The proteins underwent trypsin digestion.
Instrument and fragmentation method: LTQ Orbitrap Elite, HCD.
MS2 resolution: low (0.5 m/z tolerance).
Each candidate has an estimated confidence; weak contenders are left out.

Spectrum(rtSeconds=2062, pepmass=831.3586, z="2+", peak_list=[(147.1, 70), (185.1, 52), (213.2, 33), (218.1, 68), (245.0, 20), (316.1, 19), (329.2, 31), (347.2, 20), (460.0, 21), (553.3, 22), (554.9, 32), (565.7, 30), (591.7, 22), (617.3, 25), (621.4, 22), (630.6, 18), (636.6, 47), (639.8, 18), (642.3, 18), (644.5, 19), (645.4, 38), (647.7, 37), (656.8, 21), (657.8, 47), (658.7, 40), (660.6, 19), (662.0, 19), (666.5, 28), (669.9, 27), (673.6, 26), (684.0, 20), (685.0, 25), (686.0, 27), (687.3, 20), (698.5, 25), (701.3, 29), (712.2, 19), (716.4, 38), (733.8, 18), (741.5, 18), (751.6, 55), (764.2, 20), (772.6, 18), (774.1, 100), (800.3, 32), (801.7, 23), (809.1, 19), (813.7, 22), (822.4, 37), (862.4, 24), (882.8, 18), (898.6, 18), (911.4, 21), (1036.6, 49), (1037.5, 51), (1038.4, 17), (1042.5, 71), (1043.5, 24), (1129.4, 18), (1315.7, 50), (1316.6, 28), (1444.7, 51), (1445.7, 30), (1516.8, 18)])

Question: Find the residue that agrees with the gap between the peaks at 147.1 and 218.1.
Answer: The gap is 71.0, which matches alanine (A), residue mass 71.0.

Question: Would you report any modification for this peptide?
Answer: Nope.

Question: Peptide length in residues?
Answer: Residue count: 14.

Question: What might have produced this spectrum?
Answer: DTERDFFMSADEAK 0.99

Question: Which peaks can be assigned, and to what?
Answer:
y(13)^2 774.1
b(8) 1042.5
y(1) 147.1
y(2) 218.1
y(7) 751.6
b(12) 1444.7
b(11) 1315.7
p-H2O^2 822.4
b(9)^2 565.7
y(12) 1445.7
b(5) 617.3
b(8) iso1 1043.5
b(7) 911.4
y(3) 347.2
b(6) 764.2
b(9) 1129.4
y(8) 898.6

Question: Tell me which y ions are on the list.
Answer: y1, y2, y3, y7, y8, y12 and y13.

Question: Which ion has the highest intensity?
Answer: At m/z 774.1 the ion is y(13)^2, which denotes the last 13 residues (TERDFFMSADEAK), charge 2+.

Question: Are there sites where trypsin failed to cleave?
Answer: 1; cleavage was missed after R4.

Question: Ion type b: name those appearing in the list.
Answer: b5, b6, b7, b8, b9, b11 and b12.